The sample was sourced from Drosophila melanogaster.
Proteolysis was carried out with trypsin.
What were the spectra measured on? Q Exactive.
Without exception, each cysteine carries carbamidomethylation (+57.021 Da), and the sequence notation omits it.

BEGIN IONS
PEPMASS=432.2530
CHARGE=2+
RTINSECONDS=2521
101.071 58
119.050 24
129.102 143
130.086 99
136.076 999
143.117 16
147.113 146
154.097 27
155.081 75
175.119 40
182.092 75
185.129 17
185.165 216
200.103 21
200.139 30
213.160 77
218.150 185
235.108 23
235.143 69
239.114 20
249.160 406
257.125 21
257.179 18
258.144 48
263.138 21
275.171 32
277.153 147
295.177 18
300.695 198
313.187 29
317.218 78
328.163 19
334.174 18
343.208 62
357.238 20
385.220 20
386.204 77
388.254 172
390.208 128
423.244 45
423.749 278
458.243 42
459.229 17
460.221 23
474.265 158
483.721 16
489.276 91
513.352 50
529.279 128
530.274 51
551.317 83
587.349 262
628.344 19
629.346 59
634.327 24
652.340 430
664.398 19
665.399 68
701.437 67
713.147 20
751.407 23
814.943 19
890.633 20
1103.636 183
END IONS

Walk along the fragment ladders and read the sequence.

With a charge of 2+, the precursor at m/z 432.2530 amounts to 862.491 Da as a neutral molecule.

y series from the C-terminal end, starting value H2O + H+ (19.018):
y1 147.113: +128.095 = K
y2 218.150: +71.037 = A
y3 317.218: +99.068 = V
y4 388.254: +71.036 = A
y5 551.317: +163.063 = Y
y6 664.398: +113.081 = L/I
Final y -> MH+: 199.10 = possibly A + Q (order not shown)

b ions: N-terminus first, starting mass one proton (1.007):
b2 200.103: +199.096 = possibly A + Q (order not shown)
b3 313.187: +113.084 = L/I

Combined: <199.096>LYAVAK. These steps give only the mass of each gap. L = Leu or Ile.

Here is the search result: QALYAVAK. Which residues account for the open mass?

- QA: calculated 199.096, observed 199.096
Calculated mass 862.491 Da; observed 862.491 Da.

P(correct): 99%
Ion assignments: 101.07 = a_1 | 129.10 = y_1-H2O | 130.09 = y_1-NH3 | 136.08 = immonium Y | 147.11 = y_1 | 182.09 = b_2-H2O | 200.10 = b_2 | 200.14 = y_2-H2O | 218.15 = y_2 | 295.18 = b_3-H2O | 313.19 = b_3 | 317.22 = y_3 | 334.17 = int YAV | 388.25 = y_4 | 423.24 = p-H2O++ | 458.24 = b_4-H2O | 529.28 = b_5-H2O | 551.32 = y_5 | 628.34 = b_6-H2O | 664.40 = y_6